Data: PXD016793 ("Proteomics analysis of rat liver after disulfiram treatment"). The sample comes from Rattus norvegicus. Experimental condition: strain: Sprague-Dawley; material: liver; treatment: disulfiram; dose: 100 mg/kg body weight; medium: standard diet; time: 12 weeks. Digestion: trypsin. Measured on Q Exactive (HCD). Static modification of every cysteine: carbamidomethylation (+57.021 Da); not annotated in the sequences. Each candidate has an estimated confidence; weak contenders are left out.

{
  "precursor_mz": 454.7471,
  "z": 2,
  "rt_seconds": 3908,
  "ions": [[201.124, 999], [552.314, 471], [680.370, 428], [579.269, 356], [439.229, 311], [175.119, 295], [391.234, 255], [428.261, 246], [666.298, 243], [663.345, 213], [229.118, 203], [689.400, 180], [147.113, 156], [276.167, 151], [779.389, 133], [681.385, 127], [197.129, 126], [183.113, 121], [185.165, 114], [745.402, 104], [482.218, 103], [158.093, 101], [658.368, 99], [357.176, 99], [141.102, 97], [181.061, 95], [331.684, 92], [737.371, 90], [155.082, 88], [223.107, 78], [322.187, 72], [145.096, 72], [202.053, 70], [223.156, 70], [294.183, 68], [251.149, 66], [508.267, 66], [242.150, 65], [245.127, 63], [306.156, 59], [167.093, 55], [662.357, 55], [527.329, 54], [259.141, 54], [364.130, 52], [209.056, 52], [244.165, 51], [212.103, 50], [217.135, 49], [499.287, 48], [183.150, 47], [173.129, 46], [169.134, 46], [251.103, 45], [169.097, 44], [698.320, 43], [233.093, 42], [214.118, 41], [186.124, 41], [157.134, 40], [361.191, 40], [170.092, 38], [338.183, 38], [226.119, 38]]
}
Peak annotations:
  158.093 y1-NH3
  175.119 y1
  201.124 a2
  229.118 b2
  242.150 int LQ
  259.141 y2-NH3
  276.167 y2
  331.684 y5-H2O^2+
  357.176 b3
  439.229 y3
  552.314 y4
  662.357 y5-H2O
  663.345 y5-NH3
  680.370 y5
Top hit: DLQIYTR - 0.99
Elemental formula: C40H65N11O13
Calculated monoisotopic mass: 907.4763 Da
Backbone bonds with an ion: 5 of 6
Source protein: Unconventional myosin-Ic (Myo1c, Q63355)
Protein's organism: Rattus norvegicus
Likely interfering peptide: NM[Oxidation]SVHLSPCFR/3 at m/z 455.21, with y2 322.187, y3 482.218, y4 579.269, y5 666.298, y6 779.389